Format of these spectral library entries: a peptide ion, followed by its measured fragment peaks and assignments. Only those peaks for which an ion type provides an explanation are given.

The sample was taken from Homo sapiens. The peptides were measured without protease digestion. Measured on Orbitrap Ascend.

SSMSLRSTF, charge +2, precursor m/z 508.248
120.081/162 Imm-F|147.076/93 a2|166.087/68 y1|175.072/56 b2|288.101/56 b3-H2O|421.216/46 y7++|510.267/96 y4|623.353/206 y5|692.372/432 y6-H2O|710.383/1000 y6|
841.423/702 y7|850.409/64 b8|928.455/51 y8
Estimated confidence: 99%

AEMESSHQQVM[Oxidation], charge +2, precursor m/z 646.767
166.053/770 y1|173.092/479 a2|201.087/447 b2|261.091/152 internal EM|265.122/327 y2|832.360/395 y7|900.357/206 b8|961.406/312 y8|1011.386/168 b9-NH3|1028.408/1000 b9|
1092.447/507 y9|1127.485/634 b10
Estimated confidence: 99%

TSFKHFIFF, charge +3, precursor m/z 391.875
110.072/22 Imm-H|120.081/1000 Imm-F|161.092/29 a2|166.086/141 y1|189.087/23 b2|583.298/106 b5-H2O|601.309/23 b5|720.386/58 a6|748.377/139 b6|833.467/83 a7|
861.460/66 b7
Estimated confidence: 99%